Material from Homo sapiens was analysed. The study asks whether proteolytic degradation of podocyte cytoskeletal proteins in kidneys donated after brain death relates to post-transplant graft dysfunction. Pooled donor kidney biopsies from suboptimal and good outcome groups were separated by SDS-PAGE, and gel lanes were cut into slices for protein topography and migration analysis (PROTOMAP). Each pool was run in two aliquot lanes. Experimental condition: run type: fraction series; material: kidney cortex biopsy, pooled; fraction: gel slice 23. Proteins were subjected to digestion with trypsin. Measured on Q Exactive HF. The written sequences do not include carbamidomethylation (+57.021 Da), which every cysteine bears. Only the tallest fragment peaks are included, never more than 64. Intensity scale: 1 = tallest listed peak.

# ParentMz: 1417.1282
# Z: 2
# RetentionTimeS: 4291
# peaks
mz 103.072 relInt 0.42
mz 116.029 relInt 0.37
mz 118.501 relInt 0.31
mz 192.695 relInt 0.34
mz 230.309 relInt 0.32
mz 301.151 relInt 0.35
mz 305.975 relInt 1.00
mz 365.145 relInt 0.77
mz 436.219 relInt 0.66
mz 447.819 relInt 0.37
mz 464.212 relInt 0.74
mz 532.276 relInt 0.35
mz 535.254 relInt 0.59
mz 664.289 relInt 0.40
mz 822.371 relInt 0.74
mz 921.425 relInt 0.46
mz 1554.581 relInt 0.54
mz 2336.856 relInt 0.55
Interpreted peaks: 535.254: y4, 664.289: y5, 822.371: y7, 921.425: y8, 1554.581: y13, 365.145: b3, 464.212: b4, 436.219: a4, 301.151: internal SNV
Shortlist:
1. YSNVIFLEVDVDDCQDVASECEVK [highly likely, 90%]
Formula: C120H185N29O46S2 | Theoretical neutral mass: 2832.2470 Da | Error: -1.8 ppm | Intensity explained: 57% | Bonds covered: 7 of 23 | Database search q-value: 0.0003 | Protein match: Thioredoxin (TXN, P10599) | Protein positions: 49-72 | Protein's organism: Homo sapiens | Observed mass: 2832.242 Da